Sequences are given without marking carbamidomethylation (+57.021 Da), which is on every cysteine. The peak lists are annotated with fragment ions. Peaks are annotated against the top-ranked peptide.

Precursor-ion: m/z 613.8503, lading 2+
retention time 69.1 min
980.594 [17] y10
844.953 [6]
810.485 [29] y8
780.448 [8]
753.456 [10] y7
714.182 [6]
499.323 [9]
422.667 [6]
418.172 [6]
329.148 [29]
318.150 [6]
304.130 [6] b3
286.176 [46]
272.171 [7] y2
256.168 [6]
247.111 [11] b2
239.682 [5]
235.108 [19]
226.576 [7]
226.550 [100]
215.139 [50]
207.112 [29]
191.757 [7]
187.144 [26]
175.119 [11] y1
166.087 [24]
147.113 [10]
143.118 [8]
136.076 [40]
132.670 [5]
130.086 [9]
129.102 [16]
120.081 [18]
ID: VM(+15.99)GIGPSIAIPR, probability 0.99
Modified residues: oxidation on M2 | Chemical formula: C54H95N15O15S | Monoisotopic mass: 1225.6853 Da | Mass error: +0.6 ppm | Matched intensity: 15% | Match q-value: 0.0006 | Neutral mass: 1225.686 Da | Order not shown by the fragments: V1-M2, P6-I10

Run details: The material is from Fomitopsis pinicola. Proteins were subjected to digestion with trypsin. The experiment used Orbitrap Exploris 480 as its mass spectrometer.